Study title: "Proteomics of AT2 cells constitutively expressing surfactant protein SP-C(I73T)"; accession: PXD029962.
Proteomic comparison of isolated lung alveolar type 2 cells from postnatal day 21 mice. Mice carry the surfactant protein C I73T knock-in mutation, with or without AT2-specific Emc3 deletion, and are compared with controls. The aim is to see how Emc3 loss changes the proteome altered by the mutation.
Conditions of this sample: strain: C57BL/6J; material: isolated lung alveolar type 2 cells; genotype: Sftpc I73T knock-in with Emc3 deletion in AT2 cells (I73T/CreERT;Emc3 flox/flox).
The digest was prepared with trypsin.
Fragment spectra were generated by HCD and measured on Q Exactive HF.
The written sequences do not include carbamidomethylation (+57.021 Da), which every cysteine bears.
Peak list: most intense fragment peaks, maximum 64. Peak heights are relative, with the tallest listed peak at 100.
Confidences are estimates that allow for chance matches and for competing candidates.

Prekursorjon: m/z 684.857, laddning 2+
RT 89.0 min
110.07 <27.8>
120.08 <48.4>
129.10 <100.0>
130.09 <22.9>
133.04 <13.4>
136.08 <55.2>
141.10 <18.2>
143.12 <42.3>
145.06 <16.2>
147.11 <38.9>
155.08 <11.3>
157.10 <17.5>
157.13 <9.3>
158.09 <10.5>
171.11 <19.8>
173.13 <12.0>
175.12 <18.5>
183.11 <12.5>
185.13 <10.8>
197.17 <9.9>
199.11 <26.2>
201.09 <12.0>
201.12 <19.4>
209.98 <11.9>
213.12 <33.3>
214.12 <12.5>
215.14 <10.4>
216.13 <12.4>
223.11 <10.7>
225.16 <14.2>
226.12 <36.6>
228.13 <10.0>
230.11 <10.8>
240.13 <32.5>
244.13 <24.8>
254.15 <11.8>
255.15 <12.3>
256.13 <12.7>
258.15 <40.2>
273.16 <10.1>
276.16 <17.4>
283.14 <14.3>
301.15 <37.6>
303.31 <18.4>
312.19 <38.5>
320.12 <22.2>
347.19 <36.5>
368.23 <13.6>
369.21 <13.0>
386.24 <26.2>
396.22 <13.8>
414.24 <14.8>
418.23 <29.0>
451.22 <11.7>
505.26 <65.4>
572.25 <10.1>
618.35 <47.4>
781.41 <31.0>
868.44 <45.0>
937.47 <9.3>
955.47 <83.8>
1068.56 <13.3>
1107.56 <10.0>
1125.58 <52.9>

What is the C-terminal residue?
Lysine, i.e. K.

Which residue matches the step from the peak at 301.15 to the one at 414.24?
The peaks are 113.09 apart, matching leucine or isoleucine (L/I) with residue mass 113.08.

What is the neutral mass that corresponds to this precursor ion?
That works out to 1367.699 Da: (m/z − 1.00728) × 2.

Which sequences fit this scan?
SGVGLSSYLSAAEK (99%)

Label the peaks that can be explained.
| m/z | ion |
|---|---|
| 129.10 | y1-18 |
| 130.09 | y1-17 |
| 136.08 | immonium Y |
| 143.12 | GL-28 internal |
| 145.06 | b2 |
| 147.11 | y1 |
| 157.10 | GV internal |
| 171.11 | GL internal |
| 173.13 | LS-28 internal |
| 183.11 | LS-18 internal |
| 201.09 | AE internal |
| 201.12 | LS internal |
| 214.12 | GVG internal |
| 216.13 | a3 |
| 226.12 | b3-18 |
| 230.11 | SAA internal |
| 244.13 | b3 |
| 258.15 | y2-18 |
| 273.16 | a4 |
| 276.16 | y2 |
| 283.14 | b4-18 |
| 301.15 | b4 |
| 347.19 | y3 |
| 386.24 | a5 |
| 396.22 | b5-18 |
| 414.24 | b5 |
| 418.23 | y4 |
| 451.22 | LSSY internal |
| 505.26 | y5 |
| 618.35 | y6 |
| 781.41 | y7 |
| 868.44 | y8 |
| 937.47 | y9-18 |
| 955.47 | y9 |
| 1068.56 | y10 |
| 1107.56 | y11-18 |
| 1125.58 | y11 |

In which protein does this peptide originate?
Specifically androgen-regulated gene protein (Sarg, Q8BI29), residues 490 to 503.

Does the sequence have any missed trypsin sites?
None were missed.

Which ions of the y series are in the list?
y1, y2, y3, y4, y5, y6, y7, y8, y9, y10 and y11.